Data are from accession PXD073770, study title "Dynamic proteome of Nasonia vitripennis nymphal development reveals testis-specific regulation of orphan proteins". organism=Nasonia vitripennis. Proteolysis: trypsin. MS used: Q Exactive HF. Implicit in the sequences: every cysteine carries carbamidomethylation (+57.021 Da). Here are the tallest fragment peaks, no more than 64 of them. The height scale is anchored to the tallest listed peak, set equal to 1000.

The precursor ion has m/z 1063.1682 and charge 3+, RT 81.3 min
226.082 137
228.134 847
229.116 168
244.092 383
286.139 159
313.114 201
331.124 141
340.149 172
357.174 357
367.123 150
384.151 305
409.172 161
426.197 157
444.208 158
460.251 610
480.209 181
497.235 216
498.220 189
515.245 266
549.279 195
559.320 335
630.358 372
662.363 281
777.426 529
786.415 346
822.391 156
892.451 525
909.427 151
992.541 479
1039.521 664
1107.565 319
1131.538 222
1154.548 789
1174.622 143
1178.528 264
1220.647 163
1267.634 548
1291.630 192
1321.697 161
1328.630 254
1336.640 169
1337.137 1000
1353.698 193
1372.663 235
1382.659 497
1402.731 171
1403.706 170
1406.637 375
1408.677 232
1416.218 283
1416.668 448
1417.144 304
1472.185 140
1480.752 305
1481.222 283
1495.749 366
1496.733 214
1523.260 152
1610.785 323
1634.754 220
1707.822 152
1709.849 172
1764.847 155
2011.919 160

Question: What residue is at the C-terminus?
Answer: Residue: lysine (K).

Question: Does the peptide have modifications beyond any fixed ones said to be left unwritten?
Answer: None.

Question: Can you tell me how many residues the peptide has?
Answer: A total of 29 residues.

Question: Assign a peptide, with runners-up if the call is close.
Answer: {"LNESAPSNIHLCSGPDLDLDFDFAVNQAK": "99%"}

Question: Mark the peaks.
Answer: 460.251 -> y4, 559.320 -> y5, 630.358 -> y6, 777.426 -> y7, 892.451 -> y8, 1039.521 -> y9, 1154.548 -> y10, 1267.634 -> y11, 1382.659 -> y12, 1495.749 -> y13, 1610.785 -> y14, 1707.822 -> y15, 1764.847 -> y16, 2011.919 -> y18, 1131.538 -> y20(2+), 1337.137 -> y24(2+), 1372.663 -> y25(2+), 228.134 -> b2, 357.174 -> b3, 444.208 -> b4, 515.245 -> b5, 1336.640 -> b12, 1328.630 -> y24-17(2+), 1472.185 -> y27-17(2+), 340.149 -> b3-17, 426.197 -> b4-18, 497.235 -> b5-18, 498.220 -> b5-17, 909.427 -> b9-17, 1406.637 -> b13-17, 226.082 -> int NE-18, 244.092 -> int NE, 313.114 -> int NES-18, 331.124 -> int NES, 549.279 -> int PSNIH, 662.363 -> int PSNIHL